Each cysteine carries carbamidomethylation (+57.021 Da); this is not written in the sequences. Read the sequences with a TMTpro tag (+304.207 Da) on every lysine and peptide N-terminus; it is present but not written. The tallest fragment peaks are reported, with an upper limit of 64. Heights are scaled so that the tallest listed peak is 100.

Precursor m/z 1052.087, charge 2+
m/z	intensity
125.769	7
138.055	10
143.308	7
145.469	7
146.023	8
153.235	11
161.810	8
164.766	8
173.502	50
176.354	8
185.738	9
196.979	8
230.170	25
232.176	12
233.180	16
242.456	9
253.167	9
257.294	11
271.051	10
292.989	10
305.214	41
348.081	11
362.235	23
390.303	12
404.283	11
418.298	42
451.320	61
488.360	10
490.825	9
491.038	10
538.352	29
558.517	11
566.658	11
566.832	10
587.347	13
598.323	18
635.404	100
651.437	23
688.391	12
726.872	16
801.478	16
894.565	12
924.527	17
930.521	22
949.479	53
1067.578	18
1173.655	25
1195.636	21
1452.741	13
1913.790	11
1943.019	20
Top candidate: GPGATLEHQQEISK
ID confidence: firm, 99%
Lower-ranked matches: none in contention
Share of listed intensity explained: 37% | Bond coverage: 10 of 13 | Organism: Rattus norvegicus | Precursor neutral mass: 2102.159 Da | Stretches of unproven order: P2-A4, Q10-E11
Peak assignments:
mz,ion
451.320,y1
305.214,cleaved tag
538.352,y2
1173.655,y7
362.235,b1
651.437,y3
930.521,b7
1195.636,b9
1067.578,b8
598.323,b9^2+
726.872,b11^2+
801.478,b6
1452.741,b11
587.347,b4
688.391,b5

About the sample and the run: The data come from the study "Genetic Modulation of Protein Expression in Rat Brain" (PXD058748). The biological source of the sample is Rattus norvegicus. Recorded for this sample: material: whole brain. Proteolysis was carried out with trypsin. The measurements used Orbitrap Fusion as the mass spectrometer and HCD for fragmentation.